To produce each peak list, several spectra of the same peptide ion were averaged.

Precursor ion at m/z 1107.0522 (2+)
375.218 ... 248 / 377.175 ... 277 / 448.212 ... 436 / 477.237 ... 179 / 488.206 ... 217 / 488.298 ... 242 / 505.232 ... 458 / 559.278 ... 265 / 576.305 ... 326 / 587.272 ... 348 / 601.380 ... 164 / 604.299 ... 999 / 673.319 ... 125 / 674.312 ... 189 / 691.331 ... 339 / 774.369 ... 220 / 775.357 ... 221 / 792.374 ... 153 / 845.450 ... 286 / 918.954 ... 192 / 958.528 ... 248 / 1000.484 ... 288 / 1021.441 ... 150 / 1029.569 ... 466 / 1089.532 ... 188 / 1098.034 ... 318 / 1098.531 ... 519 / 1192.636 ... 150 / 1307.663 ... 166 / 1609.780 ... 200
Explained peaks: [(375.218, "y(3)"), (377.175, "b(3)"), (448.212, "b(4)"), (477.237, "a(5)"), (488.206, "b(5)-NH3"), (488.298, "y(4)"), (505.232, "b(5)"), (576.305, "a(6)"), (587.272, "b(6)-NH3"), (601.380, "y(5)"), (604.299, "b(6)"), (673.319, "b(7)-H2O"), (674.312, "b(7)-NH3"), (691.331, "b(7)"), (774.369, "b(8)-H2O"), (775.357, "b(8)-NH3"), (792.374, "b(8)"), (845.450, "y(7)"), (918.954, "y(17)++"), (958.528, "y(8)"), (1000.484, "y(18)++"), (1021.441, "b(10)"), (1029.569, "y(9)"), (1098.034, "precursor-H2O++"), (1098.531, "precursor-NH3++"), (1192.636, "y(10)"), (1307.663, "y(11)"), (1609.780, "y(14)")]
Match: VNYAGVSTNN(deam)YALDEILEVK
Probability correct: 95%
Mods: deamidation on N10
Calculated mass: 2212.0899 Da
Share of listed intensity explained: 95%
Bond coverage: 15 of 19

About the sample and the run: The sample derives from Zea mays. Fragmentation was carried out by CID.